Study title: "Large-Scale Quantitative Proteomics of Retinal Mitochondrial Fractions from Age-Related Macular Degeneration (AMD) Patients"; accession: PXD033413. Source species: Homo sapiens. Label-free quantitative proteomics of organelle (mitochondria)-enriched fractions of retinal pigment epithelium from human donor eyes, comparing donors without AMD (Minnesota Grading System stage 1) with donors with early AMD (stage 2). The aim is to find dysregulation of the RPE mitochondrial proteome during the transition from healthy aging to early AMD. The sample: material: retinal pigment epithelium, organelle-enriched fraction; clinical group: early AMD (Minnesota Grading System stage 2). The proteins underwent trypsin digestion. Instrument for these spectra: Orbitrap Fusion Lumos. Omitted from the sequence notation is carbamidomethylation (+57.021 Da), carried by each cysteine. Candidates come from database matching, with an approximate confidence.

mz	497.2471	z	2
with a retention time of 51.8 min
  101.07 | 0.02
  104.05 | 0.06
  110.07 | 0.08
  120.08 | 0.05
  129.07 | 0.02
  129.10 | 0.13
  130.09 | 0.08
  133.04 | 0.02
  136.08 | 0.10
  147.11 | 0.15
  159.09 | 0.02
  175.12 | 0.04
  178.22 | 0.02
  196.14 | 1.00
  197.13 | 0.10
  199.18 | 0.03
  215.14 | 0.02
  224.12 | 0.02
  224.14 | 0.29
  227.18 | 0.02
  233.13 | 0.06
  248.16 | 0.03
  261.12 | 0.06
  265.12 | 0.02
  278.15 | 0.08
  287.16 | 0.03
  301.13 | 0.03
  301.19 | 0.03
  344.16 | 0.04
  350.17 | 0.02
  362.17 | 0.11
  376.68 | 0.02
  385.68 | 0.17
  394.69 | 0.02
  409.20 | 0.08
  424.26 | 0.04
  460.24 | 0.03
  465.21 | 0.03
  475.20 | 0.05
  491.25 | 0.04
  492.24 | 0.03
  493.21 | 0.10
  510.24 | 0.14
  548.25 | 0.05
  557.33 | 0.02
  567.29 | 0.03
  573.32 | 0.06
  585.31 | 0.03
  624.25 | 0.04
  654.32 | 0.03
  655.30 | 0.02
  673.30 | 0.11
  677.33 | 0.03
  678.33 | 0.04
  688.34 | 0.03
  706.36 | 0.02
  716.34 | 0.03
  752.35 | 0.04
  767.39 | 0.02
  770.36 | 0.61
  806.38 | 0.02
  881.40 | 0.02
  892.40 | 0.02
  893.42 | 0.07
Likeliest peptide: unidentified
Observed mass: 992.480 Da